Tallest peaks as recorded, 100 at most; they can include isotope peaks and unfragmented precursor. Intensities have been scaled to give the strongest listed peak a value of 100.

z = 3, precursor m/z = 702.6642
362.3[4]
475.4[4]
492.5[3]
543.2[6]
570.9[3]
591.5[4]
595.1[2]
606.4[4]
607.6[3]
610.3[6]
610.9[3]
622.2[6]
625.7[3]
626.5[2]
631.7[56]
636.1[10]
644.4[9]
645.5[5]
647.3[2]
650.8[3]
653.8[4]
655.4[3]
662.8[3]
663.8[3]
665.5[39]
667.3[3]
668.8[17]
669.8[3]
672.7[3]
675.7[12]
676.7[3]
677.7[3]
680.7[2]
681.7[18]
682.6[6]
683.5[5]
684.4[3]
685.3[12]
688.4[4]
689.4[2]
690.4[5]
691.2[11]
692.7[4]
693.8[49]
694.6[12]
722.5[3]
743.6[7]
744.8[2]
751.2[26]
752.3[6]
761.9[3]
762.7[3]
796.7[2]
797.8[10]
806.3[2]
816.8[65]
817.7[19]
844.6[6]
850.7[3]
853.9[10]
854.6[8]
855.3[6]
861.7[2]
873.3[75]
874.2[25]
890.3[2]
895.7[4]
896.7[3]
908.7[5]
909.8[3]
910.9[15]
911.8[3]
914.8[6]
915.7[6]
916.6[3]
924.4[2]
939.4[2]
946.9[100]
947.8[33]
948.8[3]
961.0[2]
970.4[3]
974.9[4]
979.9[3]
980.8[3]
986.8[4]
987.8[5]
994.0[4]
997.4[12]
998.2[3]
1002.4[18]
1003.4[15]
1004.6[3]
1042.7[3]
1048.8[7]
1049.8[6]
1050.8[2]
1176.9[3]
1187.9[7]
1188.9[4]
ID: LTM[+15.9949]IMDDADAYKDEFLAK, 99%
Mods: oxidation on M3; Monoisotopic mass: 2104.9697 Da; Precursor error: +0.5 ppm; Observed mass: 2104.971 Da; Order taken from the database: A8-K18
Marked peaks: y11^2 = 636.1, y12^2 = 693.8, y13^2 = 751.2, y14^2 = 816.8, y15^2 = 873.3, y16^2 = 946.9, y16^3 = 631.7, y17^2 = 997.4, b5 = 606.4

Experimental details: Organism of origin: Selaginella moellendorffii. Experimental condition: run type: fraction series; material: green tissue; extract: native protein extract, size exclusion chromatography; fraction: SEC fraction 04. Proteins were subjected to digestion with trypsin. Mass spectrometer: Orbitrap Fusion Lumos. Low-resolution MS/MS; allow 0.5 m/z on fragment masses.